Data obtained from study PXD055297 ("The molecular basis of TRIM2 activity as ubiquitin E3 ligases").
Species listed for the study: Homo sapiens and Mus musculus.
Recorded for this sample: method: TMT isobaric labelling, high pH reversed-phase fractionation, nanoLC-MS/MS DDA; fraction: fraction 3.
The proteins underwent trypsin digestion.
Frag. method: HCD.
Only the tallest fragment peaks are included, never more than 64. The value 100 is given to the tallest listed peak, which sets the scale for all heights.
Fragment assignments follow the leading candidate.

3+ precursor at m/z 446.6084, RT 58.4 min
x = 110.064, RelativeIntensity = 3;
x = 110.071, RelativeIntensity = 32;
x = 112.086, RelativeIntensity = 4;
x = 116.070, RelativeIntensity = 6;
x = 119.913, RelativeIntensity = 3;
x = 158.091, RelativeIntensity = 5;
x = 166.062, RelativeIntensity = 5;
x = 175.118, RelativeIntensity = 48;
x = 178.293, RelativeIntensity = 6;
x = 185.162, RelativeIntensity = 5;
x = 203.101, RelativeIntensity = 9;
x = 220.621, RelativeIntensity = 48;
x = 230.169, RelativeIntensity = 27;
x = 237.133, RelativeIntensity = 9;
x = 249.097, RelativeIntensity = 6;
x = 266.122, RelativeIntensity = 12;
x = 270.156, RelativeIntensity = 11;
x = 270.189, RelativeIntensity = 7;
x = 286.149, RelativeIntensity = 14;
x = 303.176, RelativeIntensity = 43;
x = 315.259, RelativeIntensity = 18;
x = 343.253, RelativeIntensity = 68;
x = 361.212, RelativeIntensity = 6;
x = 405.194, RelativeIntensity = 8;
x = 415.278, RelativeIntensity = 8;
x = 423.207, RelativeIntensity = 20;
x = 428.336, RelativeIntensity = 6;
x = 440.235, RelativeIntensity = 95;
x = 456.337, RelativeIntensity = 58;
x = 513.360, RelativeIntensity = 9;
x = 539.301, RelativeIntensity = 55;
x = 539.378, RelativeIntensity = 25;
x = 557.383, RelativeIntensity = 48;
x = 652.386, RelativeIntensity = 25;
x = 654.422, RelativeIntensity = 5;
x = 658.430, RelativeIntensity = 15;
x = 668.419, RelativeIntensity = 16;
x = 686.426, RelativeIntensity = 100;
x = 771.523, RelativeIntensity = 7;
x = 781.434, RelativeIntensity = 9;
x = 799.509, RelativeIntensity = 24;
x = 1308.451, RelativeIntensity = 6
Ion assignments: 175.12 y1 +R | 303.18 y2 +Q | 440.24 y3 +H | 220.62 y3^2 | 539.30 y4 +V | 270.16 y4^2 | 652.39 y5 +L | 781.43 y6 +E | 343.25 b1 +[+229.1629]-L | 456.34 b2 +I | 557.38 b3 +T | 686.43 b4 +E | 799.51 b5 +L | 158.09 y1-NH3 | 286.15 y2-NH3 | 423.21 y3-NH3 | 539.38 b3-H2O | 668.42 b4-H2O | 315.26 a1 | 658.43 a4 | 237.13 int VH | 266.12 int HQ | 110.07 imm(H) | 112.09 imm(R-NH3) | 230.17 whole tag
Assignment: [+229.1629]-LITELVHQR
Conf.: 99%
Calculated mass: 1336.8030 Da
Share of listed intensity explained: 89%
Residues the ladder does not order: none